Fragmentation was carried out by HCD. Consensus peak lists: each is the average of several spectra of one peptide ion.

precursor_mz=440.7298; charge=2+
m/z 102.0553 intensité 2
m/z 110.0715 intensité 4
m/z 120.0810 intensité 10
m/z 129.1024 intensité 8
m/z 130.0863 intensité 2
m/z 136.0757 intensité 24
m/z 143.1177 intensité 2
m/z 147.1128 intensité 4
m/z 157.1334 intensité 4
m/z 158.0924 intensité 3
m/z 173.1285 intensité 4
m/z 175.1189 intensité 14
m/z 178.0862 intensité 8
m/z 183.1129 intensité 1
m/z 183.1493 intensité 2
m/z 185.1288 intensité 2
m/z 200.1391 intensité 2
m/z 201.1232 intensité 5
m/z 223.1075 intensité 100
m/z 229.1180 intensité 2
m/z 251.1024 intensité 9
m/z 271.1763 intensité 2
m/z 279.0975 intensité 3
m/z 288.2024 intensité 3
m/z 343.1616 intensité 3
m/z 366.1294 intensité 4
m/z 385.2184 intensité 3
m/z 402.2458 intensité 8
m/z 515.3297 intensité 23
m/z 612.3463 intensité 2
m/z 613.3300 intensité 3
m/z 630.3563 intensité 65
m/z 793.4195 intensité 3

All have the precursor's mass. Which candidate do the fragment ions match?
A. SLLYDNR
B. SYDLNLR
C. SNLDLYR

Selected: B, SYDLNLR. In terms of matched b and y ions, the counts are 3 for A, 8 for B and 2 for C.

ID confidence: 99%
Fragment ions:
136.0757 → Y immonium
158.0924 → y1-NH3
175.1189 → y1
201.1232 → int(DL-CO)
223.1075 → a2
229.1180 → int(DL)
251.1024 → b2
271.1763 → y2-NH3
279.0975 → int(YD)
288.2024 → y2
343.1616 → int(DLN)
366.1294 → b3
385.2184 → y3-NH3
402.2458 → y3
515.3297 → y4
612.3463 → y5-H2O
613.3300 → y5-NH3
630.3563 → y5
793.4195 → y6